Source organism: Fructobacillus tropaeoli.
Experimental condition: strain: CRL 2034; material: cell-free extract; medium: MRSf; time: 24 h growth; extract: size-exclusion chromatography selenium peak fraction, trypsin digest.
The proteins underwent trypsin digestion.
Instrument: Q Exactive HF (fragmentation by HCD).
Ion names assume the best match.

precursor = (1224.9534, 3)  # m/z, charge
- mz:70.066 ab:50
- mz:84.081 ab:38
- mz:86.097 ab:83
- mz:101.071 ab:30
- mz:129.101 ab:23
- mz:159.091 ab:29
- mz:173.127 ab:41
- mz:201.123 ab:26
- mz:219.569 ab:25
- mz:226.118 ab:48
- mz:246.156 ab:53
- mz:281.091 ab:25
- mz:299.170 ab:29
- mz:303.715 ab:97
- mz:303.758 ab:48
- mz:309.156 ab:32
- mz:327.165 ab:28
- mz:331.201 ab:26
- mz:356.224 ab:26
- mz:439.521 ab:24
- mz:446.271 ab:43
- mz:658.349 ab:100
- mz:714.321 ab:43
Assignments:
y2 246.156
y4 446.271
y6 658.349
b4 356.224
int. GQI 299.170
int. PQT-H2O 309.156
int. PQT 327.165
imm(P) 70.066
imm(K-NH3) 84.081
imm(L/I) 86.097
imm(Q) 101.071
imm(W) 159.091
Hits:
  KAGVTVDEGQISLDDPQTWDIVTTLANFPDTVAR, 60%
Precursor neutral mass: 3671.838 Da